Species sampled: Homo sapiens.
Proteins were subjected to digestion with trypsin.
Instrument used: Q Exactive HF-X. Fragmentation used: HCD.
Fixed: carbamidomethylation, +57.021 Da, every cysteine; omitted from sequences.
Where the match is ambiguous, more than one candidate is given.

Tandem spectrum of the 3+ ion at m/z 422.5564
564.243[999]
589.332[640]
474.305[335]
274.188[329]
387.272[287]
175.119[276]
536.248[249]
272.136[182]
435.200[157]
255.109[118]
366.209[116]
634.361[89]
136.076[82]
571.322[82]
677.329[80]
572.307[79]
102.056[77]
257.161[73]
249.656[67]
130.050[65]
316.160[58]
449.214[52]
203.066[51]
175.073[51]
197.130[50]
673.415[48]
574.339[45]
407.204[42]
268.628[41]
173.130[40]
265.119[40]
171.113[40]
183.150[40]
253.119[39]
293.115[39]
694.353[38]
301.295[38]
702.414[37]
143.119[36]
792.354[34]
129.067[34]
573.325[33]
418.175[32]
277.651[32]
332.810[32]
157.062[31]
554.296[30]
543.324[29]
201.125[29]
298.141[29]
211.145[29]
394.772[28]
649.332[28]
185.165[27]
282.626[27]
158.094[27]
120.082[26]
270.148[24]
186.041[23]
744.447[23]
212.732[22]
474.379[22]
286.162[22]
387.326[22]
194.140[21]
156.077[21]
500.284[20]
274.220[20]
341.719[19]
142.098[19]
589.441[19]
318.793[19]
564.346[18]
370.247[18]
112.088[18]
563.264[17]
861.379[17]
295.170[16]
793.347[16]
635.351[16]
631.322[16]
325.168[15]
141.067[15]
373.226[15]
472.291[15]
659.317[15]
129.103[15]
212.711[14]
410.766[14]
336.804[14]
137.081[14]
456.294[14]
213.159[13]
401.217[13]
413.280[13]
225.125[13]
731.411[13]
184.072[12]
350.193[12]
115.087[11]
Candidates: {"DRYEIN[Deamidated]SLVR": "near certain, 99%"}
Calculated monoisotopic mass: 1264.6412 Da
Mass error: +4.9 ppm
Share of listed intensity explained: 74%
Bonds covered: 8 of 9
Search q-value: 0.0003
Species: Homo sapiens
Observed mass: 1264.647 Da
Order not shown by the fragments: D1-R2
Fragment matches:
175.119 y1
274.188 y2
387.272 y3
194.140 y3^2
474.305 y4
589.332 y5
295.170 y5^2
702.414 y6
272.136 b2
435.200 b3
564.243 b4
282.626 b4^2
677.329 b5
792.354 b6
158.094 y1-NH3
257.161 y2-NH3
370.247 y3-NH3
456.294 y4-H2O
571.322 y5-H2O
572.307 y5-NH3
286.162 y5-H2O^2
255.109 b2-NH3
418.175 b3-NH3
659.317 b5-H2O
861.379 b7-H2O
407.204 a3
536.248 a4
649.332 a5
173.130 int(SL-CO)
175.073 int(N[Deamidated]S-CO)
185.165 int(LV-CO)
201.125 int(SL)
203.066 int(N[Deamidated]S)
213.159 int(LV)
265.119 int(YE-CO)
293.115 int(YE)
449.214 int(RYE)
102.056 imm(E)
112.088 imm(R-NH3)
136.076 imm(Y)
137.081 imm(Y)+i